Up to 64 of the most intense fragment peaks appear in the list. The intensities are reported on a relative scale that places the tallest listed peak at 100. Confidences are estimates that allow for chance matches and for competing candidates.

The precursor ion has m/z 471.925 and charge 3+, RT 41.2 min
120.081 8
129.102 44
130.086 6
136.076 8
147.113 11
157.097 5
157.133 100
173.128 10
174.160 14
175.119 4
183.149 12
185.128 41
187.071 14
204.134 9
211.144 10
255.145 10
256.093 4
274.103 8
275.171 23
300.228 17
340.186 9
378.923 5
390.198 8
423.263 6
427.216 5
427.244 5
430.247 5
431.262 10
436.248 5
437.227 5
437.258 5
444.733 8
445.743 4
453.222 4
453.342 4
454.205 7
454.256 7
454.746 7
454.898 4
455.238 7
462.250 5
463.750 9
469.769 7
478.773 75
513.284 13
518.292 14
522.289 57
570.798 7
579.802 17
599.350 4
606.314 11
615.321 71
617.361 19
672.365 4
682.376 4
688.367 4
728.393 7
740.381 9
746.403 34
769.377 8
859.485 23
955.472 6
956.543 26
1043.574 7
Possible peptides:
1) ALADSPLEVKDAGK (0.99)
Modified residues: none; Monoisotopic mass: 1412.7511 Da; Share of listed intensity explained: 77%; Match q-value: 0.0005; Measured neutral mass: 1412.753 Da
Peak assignments: 129.102: y1-18; 130.086: y1-17; 147.113: y1; 157.133: a2; 183.149: internal-PL-28; 185.128: b2; 187.071: internal-AD; 204.134: y2; 211.144: internal-PL; 256.093: internal-ADS-18; 274.103: internal-ADS; 275.171: y3; 340.186: internal-PLE; 390.198: y4; 427.216: internal-SPLE; 430.247: y8^2; 469.769: y9-18^2; 478.773: y9^2; 513.284: y10-18^2; 518.292: y5; 522.289: y10^2; 570.798: y11-18^2; 579.802: y11^2; 599.350: y6-18; 606.314: y12-18^2; 615.321: y12^2; 617.361: y6; 682.376: internal-PLEVKD; 728.393: y7-18; 746.403: y7; 859.485: y8; 956.543: y9; 1043.574: y10

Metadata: The sample: organism: Lactiplantibacillus plantarum; strain: PCM 2675; material: extracellular vesicles; medium: MRS agar. Proteins were digested with trypsin. Run on Q Exactive HF.